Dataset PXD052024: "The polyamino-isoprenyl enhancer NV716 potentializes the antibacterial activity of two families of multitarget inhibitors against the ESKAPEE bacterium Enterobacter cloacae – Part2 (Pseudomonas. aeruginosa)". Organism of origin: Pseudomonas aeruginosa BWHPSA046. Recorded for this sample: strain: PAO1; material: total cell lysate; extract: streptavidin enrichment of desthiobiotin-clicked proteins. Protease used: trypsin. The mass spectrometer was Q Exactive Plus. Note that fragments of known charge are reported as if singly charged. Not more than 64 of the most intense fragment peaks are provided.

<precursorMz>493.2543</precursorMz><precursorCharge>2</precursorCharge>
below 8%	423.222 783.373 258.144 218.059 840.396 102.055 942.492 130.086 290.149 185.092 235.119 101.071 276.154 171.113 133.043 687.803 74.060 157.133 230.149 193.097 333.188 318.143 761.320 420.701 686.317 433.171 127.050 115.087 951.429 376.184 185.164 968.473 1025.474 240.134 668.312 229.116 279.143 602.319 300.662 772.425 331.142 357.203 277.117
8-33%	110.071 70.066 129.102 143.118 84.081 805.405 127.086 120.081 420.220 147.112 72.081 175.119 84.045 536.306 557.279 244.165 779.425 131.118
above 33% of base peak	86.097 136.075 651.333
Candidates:
1. YK[Carbamyl]DLFEK: weak, 60%
2. [Carbamyl]-YKDLFEK: very weak, 25%
The peaks do not settle the modification site.
Protein's organism: Pseudomonas aeruginosa
Peak annotations under the best match: [(84.045, "immonium E-18"), (84.081, "immonium K-17"), (86.097, "immonium L/I"), (102.055, "immonium E"), (120.081, "immonium F"), (129.102, "y1-18"), (130.086, "y1-17"), (136.075, "immonium Y"), (147.112, "y1"), (229.116, "internal DL"), (258.144, "y2-18"), (276.154, "y2"), (277.117, "internal FE"), (318.143, "b2-17"), (376.184, "internal DLF"), (423.222, "y3"), (433.171, "b3-17"), (536.306, "y4"), (651.333, "y5"), (805.405, "y6-17")]